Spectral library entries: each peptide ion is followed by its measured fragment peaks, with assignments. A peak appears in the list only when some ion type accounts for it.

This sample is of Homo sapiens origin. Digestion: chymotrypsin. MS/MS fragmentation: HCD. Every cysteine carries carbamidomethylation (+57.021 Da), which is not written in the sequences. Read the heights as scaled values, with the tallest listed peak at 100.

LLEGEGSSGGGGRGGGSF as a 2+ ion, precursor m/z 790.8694
166.087,4 [y1]
187.072,8 [internal-EG]
199.181,61 [a2]
227.176,50 [b2]
243.135,9 [internal-LE]
253.119,4 [y2]
298.105,8 [internal-EGE-H2O]
300.157,9 [internal-LEG]
316.115,9 [internal-EGE]
356.219,11 [b3]
413.241,6 [b4]
429.200,9 [internal-LEGE]
514.290,6 [a5]
542.284,6 [b5]
604.260,4 [y15-H2O++]
613.266,7 [y15++]
637.308,8 [y7]
668.782,6 [y16-H2O++]
677.787,14 [y16++]
694.330,14 [y8]
725.324,3 [y17-H2O++]
734.329,9 [y17++]
751.351,24 [y9]
781.867,10 [precursor-H2O++]
808.373,57 [y10]
895.405,62 [y11]
982.437,35 [y12]
1021.448,5 [y13-H2O]
1039.459,100 [y13]
1168.502,20 [y14]
1207.512,6 [y15-H2O]
1225.523,69 [y15]
1336.556,10 [y16-H2O]
1354.566,51 [y16]
Match confidence: 99%

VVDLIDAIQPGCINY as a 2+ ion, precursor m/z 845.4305
182.081,20 [y1]
296.125,15 [y2]
314.172,30 [b3]
315.113,16 [internal-PGC]
427.256,17 [b4]
542.240,19 [internal-PGCIN]
723.314,100 [y6]
726.405,30 [b7]
851.371,14 [y7]
Match confidence: 99%

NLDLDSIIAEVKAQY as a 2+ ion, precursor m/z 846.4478
200.140,95 [a2]
228.135,100 [b2]
343.162,65 [b3]
509.273,81 [y4]
608.342,48 [y5]
658.306,32 [b6]
737.385,41 [y6]
753.379,31 [b7-H2O]
808.422,86 [y7]
921.506,100 [y8]
1121.622,34 [y10]
1236.650,43 [y11]
1464.760,38 [y13]
Match confidence: 99%

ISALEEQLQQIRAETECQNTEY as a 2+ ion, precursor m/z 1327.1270
216.098,16 [internal-NT]
231.098,13 [internal-ET]
254.151,24 [b3-H2O]
272.161,27 [b3]
289.097,14 [internal-CQ]
401.204,27 [internal-SALE]
403.141,14 [internal-CQN]
504.189,15 [internal-CQNT]
514.289,17 [b5]
643.332,15 [b6]
753.380,22 [b7-H2O]
771.391,59 [b7]
797.283,12 [y6-NH3]
814.306,27 [y6]
866.465,12 [b8-H2O]
884.475,40 [b8]
1012.534,24 [b9]
1140.593,36 [b10]
1172.067,13 [b20++]
1253.678,26 [b11]
1318.619,13 [precursor-NH3++]
1383.559,16 [y11-NH3]
1400.579,100 [y11]
1409.776,45 [b12]
1480.816,22 [b13]
1513.663,40 [y12]
1609.858,62 [b14]
1624.701,12 [y13-NH3]
1641.723,33 [y13]
1710.906,22 [b15]
1769.781,30 [y14]
1839.950,50 [b16]
1882.865,17 [y15]
Match confidence: 98%